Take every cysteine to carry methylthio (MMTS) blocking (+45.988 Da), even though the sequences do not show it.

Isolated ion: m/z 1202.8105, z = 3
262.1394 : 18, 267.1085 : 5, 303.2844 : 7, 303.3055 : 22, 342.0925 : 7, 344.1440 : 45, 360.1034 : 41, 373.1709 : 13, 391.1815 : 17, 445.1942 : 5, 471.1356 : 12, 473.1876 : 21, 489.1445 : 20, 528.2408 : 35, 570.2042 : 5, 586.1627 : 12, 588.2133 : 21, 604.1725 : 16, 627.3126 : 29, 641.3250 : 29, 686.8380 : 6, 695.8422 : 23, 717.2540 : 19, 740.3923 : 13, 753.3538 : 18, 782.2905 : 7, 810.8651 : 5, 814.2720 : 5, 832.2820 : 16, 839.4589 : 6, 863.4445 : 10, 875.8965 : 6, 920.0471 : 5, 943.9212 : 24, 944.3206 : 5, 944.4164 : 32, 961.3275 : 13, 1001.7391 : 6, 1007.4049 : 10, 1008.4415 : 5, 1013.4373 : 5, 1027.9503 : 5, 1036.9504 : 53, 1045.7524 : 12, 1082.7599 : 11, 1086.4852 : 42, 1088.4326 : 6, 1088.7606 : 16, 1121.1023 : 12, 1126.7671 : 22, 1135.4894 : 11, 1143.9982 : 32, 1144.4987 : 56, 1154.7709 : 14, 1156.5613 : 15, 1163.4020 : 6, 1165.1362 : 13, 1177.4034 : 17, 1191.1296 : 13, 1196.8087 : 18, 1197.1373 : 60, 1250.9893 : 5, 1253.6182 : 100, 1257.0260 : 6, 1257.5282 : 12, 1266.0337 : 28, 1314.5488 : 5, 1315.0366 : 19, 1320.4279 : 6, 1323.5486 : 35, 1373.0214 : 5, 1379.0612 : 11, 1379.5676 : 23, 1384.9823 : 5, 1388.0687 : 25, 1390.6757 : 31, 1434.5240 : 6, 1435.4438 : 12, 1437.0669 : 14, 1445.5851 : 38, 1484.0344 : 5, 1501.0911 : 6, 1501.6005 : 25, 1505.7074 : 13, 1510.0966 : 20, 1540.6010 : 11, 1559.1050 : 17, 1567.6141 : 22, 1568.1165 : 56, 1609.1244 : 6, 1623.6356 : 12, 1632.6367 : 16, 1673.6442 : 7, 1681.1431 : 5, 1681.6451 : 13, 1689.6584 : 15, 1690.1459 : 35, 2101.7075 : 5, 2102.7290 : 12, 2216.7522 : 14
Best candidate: DLDEDEDEDEDDVGEHEDDHPGMEVVLHEDK [99%]
Formula: C145H212N38O68S
Theoretical neutral mass: 3605.4020 Da
Backbone bonds with an ion: 24 of 30
Neutral mass: 3605.410 Da
Order taken from the database: D1-L2, E10-D11, H16-E17, G22-E24, D30-K31
Marked peaks:
262.1394 → y(2)
267.1085 → internal EH
342.0925 → internal DED-H2O
344.1440 → b(3)
360.1034 → internal DED
373.1709 → y(3)-H2O
391.1815 → y(3)
445.1942 → a(4)
473.1876 → b(4)
489.1445 → internal DEDE
528.2408 → y(4)
570.2042 → b(5)-H2O
588.2133 → b(5)
627.3126 → y(11)^2
641.3250 → y(5)
686.8380 → y(12)-H2O^2
695.8422 → y(12)^2
717.2540 → b(6)
740.3923 → y(6)
753.3538 → y(13)^2
810.8651 → y(14)^2
814.2720 → b(7)-H2O
832.2820 → b(7)
839.4589 → y(7)
943.9212 → y(16)^2
944.4164 → y(16)^2 isotope
961.3275 → b(8)
1008.4415 → y(17)^2
1027.9503 → y(18)-H2O^2
1036.9504 → y(18)^2
1086.4852 → y(19)^2
1088.4326 → y(28)^3
1088.7606 → y(28)^3 isotope
1126.7671 → y(29)^3
1135.4894 → y(20)-NH3^2
1143.9982 → y(20)^2
1144.4987 → y(20)^2 isotope
1156.5613 → y(10)
1177.4034 → b(20)^2
1196.8087 → precursor-H2O^3
1197.1373 → precursor-NH3^3
1253.6182 → y(11)
1257.0260 → y(22)-H2O^2
1257.5282 → y(22)-NH3^2
1266.0337 → y(22)^2
1314.5488 → y(23)-H2O^2
1315.0366 → y(23)-NH3^2
1320.4279 → b(11)
1323.5486 → y(23)^2
1379.0612 → y(24)-H2O^2
1379.5676 → y(24)-H2O^2 isotope
1388.0687 → y(24)^2
1390.6757 → y(12)
1435.4438 → b(12)
1437.0669 → y(25)-NH3^2
1445.5851 → y(25)^2
1501.0911 → y(26)-H2O^2
1501.6005 → y(26)-NH3^2
1505.7074 → y(13)
1510.0966 → y(26)^2
1559.1050 → y(27)-NH3^2
1567.6141 → y(27)^2
1568.1165 → y(27)^2 isotope
1623.6356 → y(28)-NH3^2
1681.1431 → y(29)-NH3^2
1681.6451 → y(29)-NH3^2 isotope
1689.6584 → y(29)^2
1690.1459 → y(29)^2 isotope
2101.7075 → b(18)
2216.7522 → b(19)

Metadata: The sample is from Mus musculus. Sample details: strain: TSGFP trophoblast stem cell line; material: trophoblast stem cells; genotype: Tbl1x-3xFlag overexpression; treatment: PD0325901; dose: 3 µM; extract: anti-FLAG co-immunoprecipitation of nuclear extract, on-bead digest; method: Q Exactive HF. Digested with trypsin. The peptide ions were fragmented by HCD.